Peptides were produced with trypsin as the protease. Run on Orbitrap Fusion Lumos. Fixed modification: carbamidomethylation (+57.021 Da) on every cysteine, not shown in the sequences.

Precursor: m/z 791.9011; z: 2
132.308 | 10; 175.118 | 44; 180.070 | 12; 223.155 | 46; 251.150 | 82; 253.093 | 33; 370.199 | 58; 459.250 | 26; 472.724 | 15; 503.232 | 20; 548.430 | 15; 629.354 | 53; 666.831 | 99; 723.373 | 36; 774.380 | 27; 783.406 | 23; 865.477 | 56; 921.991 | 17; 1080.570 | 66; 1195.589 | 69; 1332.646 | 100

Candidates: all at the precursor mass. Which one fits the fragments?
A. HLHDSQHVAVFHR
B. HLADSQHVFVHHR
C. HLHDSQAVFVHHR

It's A: HLHDSQHVAVFHR.

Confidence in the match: 0.99
Assignments:
- 175.118: y1
- 223.155: a2
- 251.150: b2
- 253.093: HD internal
- 370.199: b3-18
- 459.250: y3
- 503.232: b4
- 629.354: y5
- 666.831: y11^2
- 723.373: y12^2
- 865.477: y7
- 1080.570: y9
- 1195.589: y10
- 1332.646: y11